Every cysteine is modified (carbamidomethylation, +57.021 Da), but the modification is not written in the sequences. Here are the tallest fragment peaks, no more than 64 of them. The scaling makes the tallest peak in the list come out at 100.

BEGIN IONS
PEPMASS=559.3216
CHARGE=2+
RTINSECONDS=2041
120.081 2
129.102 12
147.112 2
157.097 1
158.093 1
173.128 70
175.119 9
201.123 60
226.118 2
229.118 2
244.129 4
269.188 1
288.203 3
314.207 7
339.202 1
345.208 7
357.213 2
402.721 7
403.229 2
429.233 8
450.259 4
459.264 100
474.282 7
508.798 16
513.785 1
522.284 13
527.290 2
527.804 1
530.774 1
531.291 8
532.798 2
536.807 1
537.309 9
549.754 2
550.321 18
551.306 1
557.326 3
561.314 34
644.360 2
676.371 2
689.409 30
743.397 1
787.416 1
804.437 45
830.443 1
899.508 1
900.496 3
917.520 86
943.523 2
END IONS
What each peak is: 459.264 = y(7)++ | 917.520 = y(7) | 173.128 = a(2) | 201.123 = b(2) | 804.437 = y(6) | 561.314 = y(4) | 689.409 = y(5) | 550.321 = prec-H2O++ | 508.798 = y(8)++ | 175.119 = y(1) | 429.233 = b(4) | 402.721 = y(6)++ | 474.282 = y(3) | 345.208 = y(5)++ | 314.207 = b(3) | 450.259 = y(7)-H2O++ | 244.129 = int(DK) | 288.203 = y(2) | 900.496 = y(7)-NH3 | 557.326 = b(5) | 644.360 = b(6) | 943.523 = b(8) | 357.213 = int(LDK) | 229.118 = int(LD) | 787.416 = y(6)-NH3 | 899.508 = y(7)-H2O | 830.443 = b(7) | 158.093 = y(1)-NH3
Proposed peptide: TVLDKSWLR, probability 0.99
Calculated mass: 1116.6291 Da
Bonds covered: 8 of 8
Measured neutral mass: 1116.629 Da
Order not shown by the fragments: none

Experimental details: Sample details: run type: standard. The spectra were recorded with HCD fragmentation. These are synthetic peptides, not a digest.